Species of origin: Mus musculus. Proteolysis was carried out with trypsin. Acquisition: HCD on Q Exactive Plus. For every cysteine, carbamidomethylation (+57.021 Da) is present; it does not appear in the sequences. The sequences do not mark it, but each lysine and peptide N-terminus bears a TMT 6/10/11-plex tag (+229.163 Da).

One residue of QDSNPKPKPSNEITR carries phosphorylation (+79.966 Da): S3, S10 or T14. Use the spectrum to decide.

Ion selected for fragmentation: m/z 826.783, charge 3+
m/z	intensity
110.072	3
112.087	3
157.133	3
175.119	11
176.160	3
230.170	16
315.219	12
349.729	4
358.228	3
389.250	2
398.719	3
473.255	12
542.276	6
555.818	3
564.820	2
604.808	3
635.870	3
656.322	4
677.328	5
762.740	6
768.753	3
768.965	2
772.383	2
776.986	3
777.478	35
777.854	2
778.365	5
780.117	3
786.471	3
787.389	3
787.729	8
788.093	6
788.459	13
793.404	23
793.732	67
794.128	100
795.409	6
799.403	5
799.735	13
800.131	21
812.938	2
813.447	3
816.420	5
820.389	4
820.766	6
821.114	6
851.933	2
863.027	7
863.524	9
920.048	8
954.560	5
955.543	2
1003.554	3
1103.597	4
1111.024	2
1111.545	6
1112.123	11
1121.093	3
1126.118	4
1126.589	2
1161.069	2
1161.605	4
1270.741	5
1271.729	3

Modified at S3: QDS[+79.9663]NPKPKPSNEITR. Ion(s) y_7 at 816.420, y_11^2 at 863.027 and y_12^2 at 920.048: match for S3, no match for S10. There is a fit between y_7 at 816.420, y_11^2 at 863.027 and y_12^2 at 920.048 and S3, and none between y_7 at 816.420, y_11^2 at 863.027 and y_12^2 at 920.048 and T14.

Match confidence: very high
Assigned peaks: R-NH3 immonium at 112.09; y_1 at 175.12; tag ion at 230.17; b_1 at 358.23; y_3 at 389.25; b_2 at 473.26; b_3-H3PO4 at 542.28; b_6-H3PO4^2 at 555.82; b_6^2 at 604.81; y_9^2 at 635.87; b_4-H3PO4 at 656.32; p-H3PO4^3 at 794.13; y_7-NH3 at 799.40; y_7 at 816.42; p-NH3^3 at 821.11; y_11^2 at 863.03; y_11^2 isotope at 863.52; y_12^2 at 920.05; y_13-H3PO4^2 at 954.56; y_13^2 at 1003.55; y_9 at 1270.74